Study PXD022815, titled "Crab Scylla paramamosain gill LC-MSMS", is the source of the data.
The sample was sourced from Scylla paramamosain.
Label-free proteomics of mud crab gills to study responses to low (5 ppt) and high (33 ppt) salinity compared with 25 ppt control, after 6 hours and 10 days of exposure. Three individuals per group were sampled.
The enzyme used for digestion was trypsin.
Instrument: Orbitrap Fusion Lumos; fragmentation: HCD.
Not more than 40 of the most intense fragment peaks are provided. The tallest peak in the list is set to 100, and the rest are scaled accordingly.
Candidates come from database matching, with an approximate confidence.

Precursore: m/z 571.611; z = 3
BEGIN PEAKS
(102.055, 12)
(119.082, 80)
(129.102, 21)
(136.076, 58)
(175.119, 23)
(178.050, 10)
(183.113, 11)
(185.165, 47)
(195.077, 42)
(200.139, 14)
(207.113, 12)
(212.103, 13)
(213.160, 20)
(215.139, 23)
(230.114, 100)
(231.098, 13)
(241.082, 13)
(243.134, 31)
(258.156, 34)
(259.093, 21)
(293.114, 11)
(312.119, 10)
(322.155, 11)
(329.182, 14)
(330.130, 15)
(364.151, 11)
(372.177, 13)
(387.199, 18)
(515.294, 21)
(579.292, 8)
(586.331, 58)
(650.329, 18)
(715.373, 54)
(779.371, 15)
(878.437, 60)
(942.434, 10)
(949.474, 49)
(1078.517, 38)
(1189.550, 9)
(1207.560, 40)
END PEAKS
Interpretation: TQVIEEAYEAKEM(ox)R, almost certain, 99%
Modified residues: oxidation on M13 | Calculated monoisotopic mass: 1711.8087 Da | Intensity explained: 65% | Backbone bonds with an ion: 8 of 13 | Observed mass: 1711.811 Da
Fragment assignments: y1 175.119; y2 322.155; y4 579.292; y5 650.329; y6 779.371; y7 942.434; b2 230.114; b3 329.182; y2-CH4SO 258.156; y3-CH4SO 387.199; y4-CH4SO 515.294; y5-CH4SO 586.331; y6-CH4SO 715.373; y7-CH4SO 878.437; y8-CH4SO 949.474; y9-CH4SO 1078.517; y10-CH4SO 1207.560; b2-H2O 212.103; EEA-H2O internal 312.119; EEA internal 330.130; EAY internal 364.151; IEE internal 372.177; immonium E 102.055; immonium Y 136.076